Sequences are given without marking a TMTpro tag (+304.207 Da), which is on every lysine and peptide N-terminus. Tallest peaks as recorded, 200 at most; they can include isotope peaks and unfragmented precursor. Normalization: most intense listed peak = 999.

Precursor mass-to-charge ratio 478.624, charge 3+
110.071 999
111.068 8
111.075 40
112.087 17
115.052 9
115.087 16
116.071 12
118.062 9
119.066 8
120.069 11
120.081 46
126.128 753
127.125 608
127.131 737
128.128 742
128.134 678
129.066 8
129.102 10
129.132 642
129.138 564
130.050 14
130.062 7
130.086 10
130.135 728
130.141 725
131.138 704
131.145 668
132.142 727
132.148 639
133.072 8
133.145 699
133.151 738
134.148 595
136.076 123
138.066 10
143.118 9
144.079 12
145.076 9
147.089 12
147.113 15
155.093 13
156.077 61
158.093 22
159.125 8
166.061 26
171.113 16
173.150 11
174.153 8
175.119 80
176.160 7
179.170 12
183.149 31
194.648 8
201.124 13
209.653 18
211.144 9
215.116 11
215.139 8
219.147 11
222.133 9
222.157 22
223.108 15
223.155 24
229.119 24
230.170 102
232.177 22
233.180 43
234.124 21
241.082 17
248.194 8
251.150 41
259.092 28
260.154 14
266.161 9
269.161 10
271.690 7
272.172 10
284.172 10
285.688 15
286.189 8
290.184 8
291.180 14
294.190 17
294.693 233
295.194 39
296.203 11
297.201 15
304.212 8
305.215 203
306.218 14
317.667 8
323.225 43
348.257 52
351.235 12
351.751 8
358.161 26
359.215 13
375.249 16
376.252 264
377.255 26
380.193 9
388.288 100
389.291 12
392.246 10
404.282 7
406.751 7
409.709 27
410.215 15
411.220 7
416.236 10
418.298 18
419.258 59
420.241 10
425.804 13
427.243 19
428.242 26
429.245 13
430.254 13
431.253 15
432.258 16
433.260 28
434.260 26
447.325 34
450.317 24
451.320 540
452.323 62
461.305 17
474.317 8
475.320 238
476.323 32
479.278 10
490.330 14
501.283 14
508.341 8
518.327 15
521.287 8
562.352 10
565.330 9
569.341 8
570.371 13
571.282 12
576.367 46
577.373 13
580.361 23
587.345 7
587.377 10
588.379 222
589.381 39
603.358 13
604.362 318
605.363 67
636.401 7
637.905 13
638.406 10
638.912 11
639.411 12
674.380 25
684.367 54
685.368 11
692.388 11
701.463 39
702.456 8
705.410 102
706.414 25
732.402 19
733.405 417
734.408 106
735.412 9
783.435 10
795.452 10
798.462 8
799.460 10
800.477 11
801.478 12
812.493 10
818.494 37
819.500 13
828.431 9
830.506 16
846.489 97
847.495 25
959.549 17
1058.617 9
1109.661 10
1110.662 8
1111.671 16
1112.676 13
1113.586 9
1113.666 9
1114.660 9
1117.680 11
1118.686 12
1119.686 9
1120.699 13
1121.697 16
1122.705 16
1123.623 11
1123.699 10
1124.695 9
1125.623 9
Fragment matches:
451.320 → y1 +K
588.379 → y2 +H
294.693 → y2 2+
701.463 → y3 +L
351.235 → y3 2+
830.506 → y4 +E
959.549 → y5 +E
1058.617 → y6 +V
376.252 → b1 +A
475.320 → b2 +V
604.362 → b3 +E
733.405 → b4 +E
846.489 → b5 +L
570.371 → y2-H2O
812.493 → y4-H2O
406.751 → y4-H2O 2+
348.257 → a1
447.325 → a2
576.367 → a3
705.410 → a4
818.494 → a5
201.124 → internal VE-CO
223.155 → internal LH-CO
229.119 → internal VE
241.082 → internal EE-H2O
251.150 → internal LH
259.092 → internal EE
358.161 → internal VEE
380.193 → internal ELH
110.071 → imm. H
305.215 → cleaved tag
126.128 → tag reporter
127.125 → tag reporter
127.131 → tag reporter
128.128 → tag reporter
128.134 → tag reporter
129.132 → tag reporter
129.138 → tag reporter
130.135 → tag reporter
130.141 → tag reporter
131.138 → tag reporter
131.145 → tag reporter
132.142 → tag reporter
132.148 → tag reporter
133.145 → tag reporter
133.151 → tag reporter
134.148 → tag reporter
111.075 → imm. H iso1
295.194 → y2 2+ iso1
306.218 → cleaved tag iso1
377.255 → b1 iso1
452.323 → y1 iso1
476.323 → b2 iso1
577.373 → a3 iso1
589.381 → y2 iso1
605.363 → b3 iso1
706.414 → a4 iso1
734.408 → b4 iso1
735.412 → b4 iso2
819.500 → a5 iso1
847.495 → b5 iso1
Matches:
  AVEELHK - near certain, 99%
Cleavages seen: 6 of 6 | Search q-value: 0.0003 | Precursor neutral mass: 1432.850 Da

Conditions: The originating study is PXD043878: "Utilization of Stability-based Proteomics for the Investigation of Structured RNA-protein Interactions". Material from Homo sapiens was analysed. The sample: strain: LNCaP; material: nuclear lysate. The proteins had been digested by trypsin. Instrument and fragmentation method: Orbitrap Exploris 480, HCD.